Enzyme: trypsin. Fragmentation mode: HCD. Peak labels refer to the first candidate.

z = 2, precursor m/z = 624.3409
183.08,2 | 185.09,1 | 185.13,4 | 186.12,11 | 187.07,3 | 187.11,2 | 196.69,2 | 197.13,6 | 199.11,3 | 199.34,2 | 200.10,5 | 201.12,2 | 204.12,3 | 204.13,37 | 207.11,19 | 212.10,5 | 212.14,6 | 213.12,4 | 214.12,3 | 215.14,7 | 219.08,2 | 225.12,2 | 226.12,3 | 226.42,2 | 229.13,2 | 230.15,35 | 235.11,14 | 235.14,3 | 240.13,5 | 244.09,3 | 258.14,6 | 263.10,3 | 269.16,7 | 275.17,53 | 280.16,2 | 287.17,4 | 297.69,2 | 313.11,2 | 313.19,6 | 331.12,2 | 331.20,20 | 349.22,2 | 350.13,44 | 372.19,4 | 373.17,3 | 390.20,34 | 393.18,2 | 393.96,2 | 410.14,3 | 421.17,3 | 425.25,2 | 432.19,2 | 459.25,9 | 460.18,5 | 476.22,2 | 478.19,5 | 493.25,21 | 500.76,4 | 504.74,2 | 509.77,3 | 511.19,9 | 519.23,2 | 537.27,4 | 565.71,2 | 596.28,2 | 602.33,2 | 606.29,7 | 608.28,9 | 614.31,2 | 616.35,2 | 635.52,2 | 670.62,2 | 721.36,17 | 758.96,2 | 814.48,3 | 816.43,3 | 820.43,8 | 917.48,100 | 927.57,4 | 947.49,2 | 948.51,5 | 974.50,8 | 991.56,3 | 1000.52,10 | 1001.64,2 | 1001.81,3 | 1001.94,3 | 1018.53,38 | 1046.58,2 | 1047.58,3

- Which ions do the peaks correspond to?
  y4+ = 493.25, y5+ +D = 608.28, y6+ +L = 721.36, y7+ +V = 820.43, y8+ +P = 917.48, y8++ = 459.25, y9+ +T = 1018.53, y9++ = 509.77, b2+ +TK = 230.15, b3+ +T = 331.20, y4-NH3+ = 476.22, y9-H2O+ = 1000.52, y9-H2O++ = 500.76, b2-H2O+ = 212.14, b2-NH3+ = 213.12, b3-H2O+ = 313.19, PV internal = 197.13, TP internal = 199.11

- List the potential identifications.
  {"TKTPVLDNFGR": 0.99}